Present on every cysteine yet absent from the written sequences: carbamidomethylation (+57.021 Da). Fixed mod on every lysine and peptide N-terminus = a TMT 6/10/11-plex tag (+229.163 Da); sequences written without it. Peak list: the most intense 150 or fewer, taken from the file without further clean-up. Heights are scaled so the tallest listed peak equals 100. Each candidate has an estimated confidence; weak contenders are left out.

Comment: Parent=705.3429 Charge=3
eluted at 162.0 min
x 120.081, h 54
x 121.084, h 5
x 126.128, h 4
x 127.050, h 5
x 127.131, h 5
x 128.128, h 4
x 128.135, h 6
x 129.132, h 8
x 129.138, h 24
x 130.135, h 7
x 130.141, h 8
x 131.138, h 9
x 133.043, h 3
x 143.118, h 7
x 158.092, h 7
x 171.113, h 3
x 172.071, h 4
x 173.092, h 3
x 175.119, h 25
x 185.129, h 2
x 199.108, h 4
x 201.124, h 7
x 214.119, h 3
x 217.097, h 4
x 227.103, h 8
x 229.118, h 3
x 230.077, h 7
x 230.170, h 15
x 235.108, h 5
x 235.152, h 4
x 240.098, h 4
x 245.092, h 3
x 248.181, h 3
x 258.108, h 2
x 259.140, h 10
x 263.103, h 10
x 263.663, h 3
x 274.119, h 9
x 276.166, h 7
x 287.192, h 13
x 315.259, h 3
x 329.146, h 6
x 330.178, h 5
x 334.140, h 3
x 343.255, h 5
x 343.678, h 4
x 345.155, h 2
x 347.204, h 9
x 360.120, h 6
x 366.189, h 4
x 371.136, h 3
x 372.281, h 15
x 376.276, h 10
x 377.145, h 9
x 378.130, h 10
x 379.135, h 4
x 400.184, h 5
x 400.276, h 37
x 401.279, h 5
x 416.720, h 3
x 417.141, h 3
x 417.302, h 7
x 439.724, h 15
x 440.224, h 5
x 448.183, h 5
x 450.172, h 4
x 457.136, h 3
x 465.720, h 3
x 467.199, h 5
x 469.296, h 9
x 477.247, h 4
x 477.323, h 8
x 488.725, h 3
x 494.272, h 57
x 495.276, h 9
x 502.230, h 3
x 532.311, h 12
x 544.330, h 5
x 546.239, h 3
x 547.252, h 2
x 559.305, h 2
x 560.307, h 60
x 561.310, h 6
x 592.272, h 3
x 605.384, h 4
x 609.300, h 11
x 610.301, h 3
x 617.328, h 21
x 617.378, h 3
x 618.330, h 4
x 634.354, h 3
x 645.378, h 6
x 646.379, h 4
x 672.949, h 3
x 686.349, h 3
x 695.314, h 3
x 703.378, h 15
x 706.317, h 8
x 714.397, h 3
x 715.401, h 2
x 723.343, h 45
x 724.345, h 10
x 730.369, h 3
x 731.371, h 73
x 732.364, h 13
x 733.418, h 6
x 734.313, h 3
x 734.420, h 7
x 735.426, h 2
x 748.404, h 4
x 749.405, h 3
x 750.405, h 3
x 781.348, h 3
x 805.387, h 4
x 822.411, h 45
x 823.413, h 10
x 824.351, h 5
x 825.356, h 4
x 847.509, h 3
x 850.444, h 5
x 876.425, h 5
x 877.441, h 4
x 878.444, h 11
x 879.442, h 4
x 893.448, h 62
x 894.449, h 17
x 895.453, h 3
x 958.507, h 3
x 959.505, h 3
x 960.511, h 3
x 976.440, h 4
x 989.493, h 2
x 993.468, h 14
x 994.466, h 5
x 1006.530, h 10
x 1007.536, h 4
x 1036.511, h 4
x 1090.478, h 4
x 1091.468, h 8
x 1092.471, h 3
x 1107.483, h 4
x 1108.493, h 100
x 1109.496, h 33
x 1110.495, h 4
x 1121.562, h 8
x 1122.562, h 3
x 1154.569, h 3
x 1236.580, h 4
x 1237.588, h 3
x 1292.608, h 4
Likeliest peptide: GLCGNFDDIAVNDFATR - 0.99
Matched intensity: 79%; Species: Homo sapiens; Neutral mass: 2113.007 Da; Specificity: one end was not made by the enzyme; Stretches of unproven order: none
Assigned peaks: 175.119 y1, 276.166 y2, 347.204 y3, 494.272 y4, 609.300 y5, 723.343 y6, 822.411 y7, 893.448 y8, 1006.530 y9, 1121.562 y10, 1236.580 y11, 287.192 b1, 400.276 b2, 560.307 b3, 617.328 b4, 731.371 b5, 878.444 b6, 993.468 b7, 1108.493 b8, 1292.608 b10, 158.092 y1-NH3, 259.140 y2-NH3, 330.178 y3-NH3, 477.247 y4-NH3, 592.272 y5-NH3, 805.387 y7-NH3, 876.425 y8-NH3, 976.440 b7-NH3, 1090.478 b8-H2O, 1091.468 b8-NH3, 372.281 a2, 532.311 a3, 703.378 a5, 850.444 a6, 143.118 internal AV-CO, 171.113 internal AV, 172.071 internal GN, 173.092 internal AT, 185.129 internal IA, 201.124 internal DI-CO, 214.119 internal VN, 229.118 internal DI, 230.077 internal ND, 235.108 internal FD-CO, 263.103 internal FD, 329.146 internal VND, 334.140 internal DFA, 377.145 internal NFD, 378.130 internal FDD, 400.184 internal AVND, 448.183 internal NDFA, 120.081 immonium F, 133.043 immonium C(cam), 230.170 cleaved tag, 126.128 reporter, 127.131 reporter, 128.128 reporter, 128.135 reporter, 129.132 reporter, 129.138 reporter, 130.135 reporter, 130.141 reporter, 131.138 reporter, 121.084 immonium F M+1, 379.135 internal FDD M+1, 401.279 b2 M+1, 495.276 y4 M+1, 561.310 b3 M+1, 610.301 y5 M+1, 618.330 b4 M+1, 724.345 y6 M+1, 823.413 y7 M+1, 879.442 b6 M+1, 894.449 y8 M+1, 895.453 y8 M+2, 994.466 b7 M+1, 1007.536 y9 M+1, 1092.471 b8-NH3 M+1, 1109.496 b8 M+1, 1110.495 b8 M+2, 1122.562 y10 M+1, 1237.588 y11 M+1

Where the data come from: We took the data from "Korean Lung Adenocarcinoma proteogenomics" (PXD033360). The sample derives from Homo sapiens. The sample: material: lung tissue; clinical group: never-smoker lung adenocarcinoma without EGFR or ALK alteration; extract: tryptic peptides, high-pH reversed-phase fraction, global proteome; fraction: 9. Proteolysis was carried out with trypsin. Which instrument and fragmentation? Q Exactive and HCD.